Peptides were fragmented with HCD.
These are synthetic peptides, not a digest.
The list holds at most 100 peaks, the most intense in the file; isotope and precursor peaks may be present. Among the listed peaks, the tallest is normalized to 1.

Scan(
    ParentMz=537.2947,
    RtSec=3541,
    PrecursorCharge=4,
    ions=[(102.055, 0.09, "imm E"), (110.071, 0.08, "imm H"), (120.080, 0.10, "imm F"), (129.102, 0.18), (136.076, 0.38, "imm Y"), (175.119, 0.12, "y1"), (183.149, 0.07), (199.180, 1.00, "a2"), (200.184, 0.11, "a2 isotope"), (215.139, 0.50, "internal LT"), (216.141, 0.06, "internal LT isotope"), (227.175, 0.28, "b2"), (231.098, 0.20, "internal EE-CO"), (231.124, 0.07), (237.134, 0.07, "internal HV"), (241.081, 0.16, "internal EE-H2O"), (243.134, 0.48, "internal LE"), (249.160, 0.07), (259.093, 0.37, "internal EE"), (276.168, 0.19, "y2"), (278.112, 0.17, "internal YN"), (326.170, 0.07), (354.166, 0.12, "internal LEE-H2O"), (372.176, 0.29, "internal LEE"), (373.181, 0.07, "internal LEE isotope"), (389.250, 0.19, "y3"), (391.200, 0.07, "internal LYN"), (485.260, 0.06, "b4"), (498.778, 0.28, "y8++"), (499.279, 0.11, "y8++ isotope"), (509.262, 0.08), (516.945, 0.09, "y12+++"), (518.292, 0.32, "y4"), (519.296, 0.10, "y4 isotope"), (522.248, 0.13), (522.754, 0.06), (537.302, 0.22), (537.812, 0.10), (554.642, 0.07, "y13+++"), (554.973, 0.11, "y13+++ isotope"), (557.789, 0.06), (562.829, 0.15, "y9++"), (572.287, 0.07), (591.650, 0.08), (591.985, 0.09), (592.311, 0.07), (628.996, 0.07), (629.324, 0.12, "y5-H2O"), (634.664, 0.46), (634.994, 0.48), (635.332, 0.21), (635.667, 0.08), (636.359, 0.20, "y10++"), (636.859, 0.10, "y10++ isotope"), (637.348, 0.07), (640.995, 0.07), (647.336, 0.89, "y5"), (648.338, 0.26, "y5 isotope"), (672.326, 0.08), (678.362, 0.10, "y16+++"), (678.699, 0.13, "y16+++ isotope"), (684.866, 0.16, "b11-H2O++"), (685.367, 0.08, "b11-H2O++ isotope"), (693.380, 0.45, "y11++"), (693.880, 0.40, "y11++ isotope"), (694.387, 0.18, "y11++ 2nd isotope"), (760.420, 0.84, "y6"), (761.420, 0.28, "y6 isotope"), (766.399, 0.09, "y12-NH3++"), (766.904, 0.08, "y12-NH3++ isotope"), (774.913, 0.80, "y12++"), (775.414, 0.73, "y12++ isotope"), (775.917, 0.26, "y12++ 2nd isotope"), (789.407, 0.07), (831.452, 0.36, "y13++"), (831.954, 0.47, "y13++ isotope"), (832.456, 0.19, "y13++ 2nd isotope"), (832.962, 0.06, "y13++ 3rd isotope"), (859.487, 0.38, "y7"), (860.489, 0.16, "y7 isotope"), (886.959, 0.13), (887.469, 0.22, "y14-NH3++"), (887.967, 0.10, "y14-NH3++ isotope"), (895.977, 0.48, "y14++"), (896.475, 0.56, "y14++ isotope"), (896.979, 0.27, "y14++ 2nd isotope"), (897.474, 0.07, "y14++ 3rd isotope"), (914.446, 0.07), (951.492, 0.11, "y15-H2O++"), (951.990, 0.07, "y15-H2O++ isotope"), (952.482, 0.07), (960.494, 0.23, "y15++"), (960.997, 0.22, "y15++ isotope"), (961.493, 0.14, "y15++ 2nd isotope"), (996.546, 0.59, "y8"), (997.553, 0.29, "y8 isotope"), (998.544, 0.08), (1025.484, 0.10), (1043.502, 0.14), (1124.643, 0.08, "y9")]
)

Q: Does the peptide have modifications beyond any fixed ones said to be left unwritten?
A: None.

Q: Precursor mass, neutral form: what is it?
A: Result 2145.150 Da; calc: (m/z − 1.00728) × 4.

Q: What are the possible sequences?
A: ILEELYNFKHVIEELTR [99%]

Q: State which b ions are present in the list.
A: b2 and b4.

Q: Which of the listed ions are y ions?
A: y1, y2, y3, y4, y5, y6, y7, y8, y9, y10, y11, y12, y13, y14, y15 and y16.